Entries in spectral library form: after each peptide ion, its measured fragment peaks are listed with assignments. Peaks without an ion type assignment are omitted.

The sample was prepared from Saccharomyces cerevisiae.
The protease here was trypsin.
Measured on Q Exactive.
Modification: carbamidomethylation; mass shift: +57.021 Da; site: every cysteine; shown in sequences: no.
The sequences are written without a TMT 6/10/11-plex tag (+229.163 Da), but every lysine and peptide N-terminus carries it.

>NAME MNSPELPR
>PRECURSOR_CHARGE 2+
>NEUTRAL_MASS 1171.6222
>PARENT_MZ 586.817
No.|mz|intensity (%)|Annotation
1|112.087|13|imm R-NH3
2|157.109|3|y1-H2O
3|158.093|16|y1-NH3
4|175.119|49|y1
5|230.171|100|intact tag
6|255.146|35|y2-NH3
7|272.172|26|y2
8|314.135|3|SPE internal
9|333.216|8|a1
10|340.187|5|PEL internal
11|361.211|10|b1
12|368.230|5|y3-NH3
13|385.256|21|y3
14|447.260|4|a2
15|475.254|12|b2
16|534.292|11|a3
17|544.277|4|b3-H2O
18|562.287|27|b3
19|578.307|5|precursor-NH3 2+
20|594.326|3|y5-NH3
21|611.351|12|y5
22|698.383|10|y6
23|760.387|20|a5
24|771.358|3|b5-NH3
25|788.382|59|b5
26|795.402|4|y7-NH3
27|812.426|11|y7
28|873.472|10|a6
29|901.465|13|b6
Probability correct: 99%

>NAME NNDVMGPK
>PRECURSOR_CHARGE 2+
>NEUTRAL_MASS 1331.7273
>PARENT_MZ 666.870
No.|mz|intensity (%)|Annotation
1|230.171|100|intact tag
2|316.219|3|a1
3|344.214|11|b1
4|376.276|25|y1
5|430.264|3|a2
6|458.258|6|b2
7|473.329|23|y2
8|530.351|30|y3
9|556.260|5|b3-NH3
10|573.284|66|b3
11|644.359|3|y4-NH3
12|658.358|7|precursor-NH3 2+
13|661.392|24|y4
14|672.353|26|b4
15|760.460|17|y5
16|775.399|4|a5
17|803.393|18|b5
18|860.413|12|b6
19|875.487|3|y6
20|989.532|2|y7
Probability correct: 99%

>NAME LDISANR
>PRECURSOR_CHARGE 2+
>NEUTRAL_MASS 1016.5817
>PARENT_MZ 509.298
No.|mz|intensity (%)|Annotation
1|112.087|11|imm R-NH3
2|157.109|3|y1-H2O
3|158.093|14|y1-NH3
4|175.119|55|y1
5|230.171|100|intact tag
6|272.136|8|y2-NH3
7|315.260|6|a1
8|343.255|8|b1
9|360.199|3|y3
10|430.204|3|y4-NH3
11|447.232|4|y4
12|458.282|42|b2
13|500.293|3|precursor-H2O 2+
14|500.785|7|precursor-NH3 2+
15|542.305|2|y5-H2O
16|543.289|5|y5-NH3
17|543.371|3|a3
18|560.316|34|y5
19|571.366|18|b3
20|630.402|4|a4
21|640.388|8|b4-H2O
22|658.400|20|b4
23|675.344|10|y6
24|701.443|4|a5
25|711.423|3|b5-H2O
26|729.435|11|b5
27|815.481|3|a6
28|843.480|3|b6
Probability correct: 98%

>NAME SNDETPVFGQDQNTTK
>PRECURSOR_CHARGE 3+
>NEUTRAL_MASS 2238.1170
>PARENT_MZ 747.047
No.|mz|intensity (%)|Annotation
1|120.081|70|imm F
2|169.134|24|PV-CO internal
3|177.103|3|FG-CO internal
4|186.088|10|GQ internal
5|197.129|18|PV internal
6|205.098|8|FG internal
7|230.171|100|intact tag
8|244.093|12|QD internal
9|301.115|8|GQD internal
10|317.203|7|b1
11|333.157|7|FGQ internal
12|376.277|71|y1
13|401.736|4|y5-H2O 2+
14|431.246|7|b2
15|448.183|7|FGQD internal
16|459.315|4|y2-H2O
17|477.325|49|y2
18|546.274|48|b3
19|560.361|4|y3-H2O
20|578.373|39|y3
21|647.320|12|a4
22|674.405|6|y4-H2O
23|675.316|50|b4
24|675.388|11|y4-NH3
25|692.416|34|y4
26|758.353|36|b5-H2O
27|776.364|88|b5
28|803.448|13|y5-NH3
29|820.472|10|y5
30|855.406|5|b6-H2O
31|873.414|9|b6
32|917.493|4|y6-H2O
33|918.476|6|y6-NH3
34|935.503|12|y6
35|944.490|21|a7
36|972.486|36|b7
37|1046.536|4|y7-NH3
38|1091.562|4|a8
39|1103.558|4|y8-NH3
40|1119.555|6|b8
41|1120.573|9|y8
Probability correct: 99%